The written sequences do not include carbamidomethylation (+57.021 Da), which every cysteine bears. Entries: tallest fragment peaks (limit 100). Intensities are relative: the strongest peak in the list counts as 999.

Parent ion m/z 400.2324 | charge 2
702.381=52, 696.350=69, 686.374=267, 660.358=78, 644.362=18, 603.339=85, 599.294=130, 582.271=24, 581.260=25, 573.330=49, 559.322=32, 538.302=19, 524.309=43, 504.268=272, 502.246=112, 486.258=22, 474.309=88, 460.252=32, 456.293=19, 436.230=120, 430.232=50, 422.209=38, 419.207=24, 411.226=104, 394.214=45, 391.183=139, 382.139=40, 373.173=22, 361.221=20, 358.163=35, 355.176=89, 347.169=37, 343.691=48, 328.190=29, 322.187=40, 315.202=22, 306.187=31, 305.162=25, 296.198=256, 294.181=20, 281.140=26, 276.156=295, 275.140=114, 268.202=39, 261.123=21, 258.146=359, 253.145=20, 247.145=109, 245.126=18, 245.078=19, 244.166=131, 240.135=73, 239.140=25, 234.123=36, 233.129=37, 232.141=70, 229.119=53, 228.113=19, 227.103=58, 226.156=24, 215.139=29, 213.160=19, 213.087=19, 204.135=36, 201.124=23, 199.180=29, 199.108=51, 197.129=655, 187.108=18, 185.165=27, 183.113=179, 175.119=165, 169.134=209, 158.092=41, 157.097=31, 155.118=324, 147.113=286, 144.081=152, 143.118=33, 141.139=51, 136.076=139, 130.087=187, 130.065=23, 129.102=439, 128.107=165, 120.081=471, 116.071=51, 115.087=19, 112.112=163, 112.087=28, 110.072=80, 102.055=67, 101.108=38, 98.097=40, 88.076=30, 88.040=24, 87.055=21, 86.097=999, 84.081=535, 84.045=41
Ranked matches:
1) (+26.02)-IGVLDEK: very likely, 85%
Theoretical neutral mass: 798.4487 Da | Mass error: +1.9 ppm | From protein: Small ribosomal subunit protein uS4 (RpS9, Q5UAN5) | Organism: Bombyx mori | Neutral mass: 798.450 Da
Ions assigned: y1 147.113, y2 276.156, y3 391.183, y4 504.268, y5 603.339, y6 660.358, b2 197.129, b3 296.198, b5 524.309, y1-H2O 129.102, y1-NH3 130.087, y2-H2O 258.146, y3-H2O 373.173, y4-H2O 486.258, a1 112.112, a2 169.134, a3 268.202, internal GV 157.097, internal VL-CO 185.165, internal LD-CO 201.124, internal VL 213.160, internal LD 229.119, internal DE 245.078, internal VLD 328.190, internal LDE 358.163, immonium E-H2O 84.045, immonium K-NH3 84.081, immonium L/I 86.097, immonium D 88.040, immonium K 101.108, immonium E 102.055

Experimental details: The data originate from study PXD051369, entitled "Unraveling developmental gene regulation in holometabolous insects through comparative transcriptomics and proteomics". Origin (species): Bombyx mori. Experimental condition: material: whole animal; time: pupa, day 3 post-pupation; stage: pupa. Proteins were digested with trypsin. Precursors were fragmented using HCD; instrument: Orbitrap Exploris 480.